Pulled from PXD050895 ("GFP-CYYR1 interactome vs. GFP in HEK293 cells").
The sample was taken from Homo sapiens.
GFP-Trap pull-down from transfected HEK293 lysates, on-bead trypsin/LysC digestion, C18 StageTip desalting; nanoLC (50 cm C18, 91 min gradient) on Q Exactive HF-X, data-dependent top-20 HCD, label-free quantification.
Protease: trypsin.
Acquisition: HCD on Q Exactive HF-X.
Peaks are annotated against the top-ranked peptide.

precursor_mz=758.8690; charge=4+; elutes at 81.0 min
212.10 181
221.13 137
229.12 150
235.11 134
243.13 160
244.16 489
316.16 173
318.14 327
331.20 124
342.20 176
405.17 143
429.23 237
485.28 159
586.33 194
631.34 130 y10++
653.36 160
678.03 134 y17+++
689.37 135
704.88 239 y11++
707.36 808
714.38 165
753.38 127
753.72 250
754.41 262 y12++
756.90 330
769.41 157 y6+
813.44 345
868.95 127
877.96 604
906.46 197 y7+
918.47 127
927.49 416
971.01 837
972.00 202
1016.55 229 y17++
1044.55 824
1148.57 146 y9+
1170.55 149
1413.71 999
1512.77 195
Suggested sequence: GGGYESESAYPNAELVFLEIHNIHVMR - 60%; none of these - 40%